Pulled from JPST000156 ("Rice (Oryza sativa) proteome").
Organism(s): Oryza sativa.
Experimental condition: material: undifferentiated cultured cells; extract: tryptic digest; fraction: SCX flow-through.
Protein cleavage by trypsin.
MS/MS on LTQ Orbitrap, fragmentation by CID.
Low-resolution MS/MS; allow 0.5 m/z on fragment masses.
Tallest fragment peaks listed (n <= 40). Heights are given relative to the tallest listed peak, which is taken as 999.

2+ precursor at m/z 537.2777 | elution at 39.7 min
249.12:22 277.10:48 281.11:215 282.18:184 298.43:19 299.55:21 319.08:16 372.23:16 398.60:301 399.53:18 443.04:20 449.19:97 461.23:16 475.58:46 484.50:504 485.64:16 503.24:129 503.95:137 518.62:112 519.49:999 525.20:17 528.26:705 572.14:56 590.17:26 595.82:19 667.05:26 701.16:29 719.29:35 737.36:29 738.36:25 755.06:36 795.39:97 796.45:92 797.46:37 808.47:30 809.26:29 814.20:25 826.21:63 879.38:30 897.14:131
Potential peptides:
#1 QLLEEAAAAAS	0.99
Mods: none; Elemental formula: C45H76N12O18; Error: +0.7 ppm; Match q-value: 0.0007; Protein's organism: Oryza sativa; Precursor neutral mass: 1072.541 Da; Order taken from the database: Q1-L3, E5-A7, A10-S11
Fragment matches:
319.08 → y4
528.26 → precursor-H2O++
572.14 → y7-H2O
590.17 → y7
667.05 → b6-NH3
701.16 → y8-H2O
719.29 → y8
737.36 → b7-H2O
755.06 → b7
814.20 → y9-H2O
826.21 → b8
879.38 → b9-H2O
897.14 → b9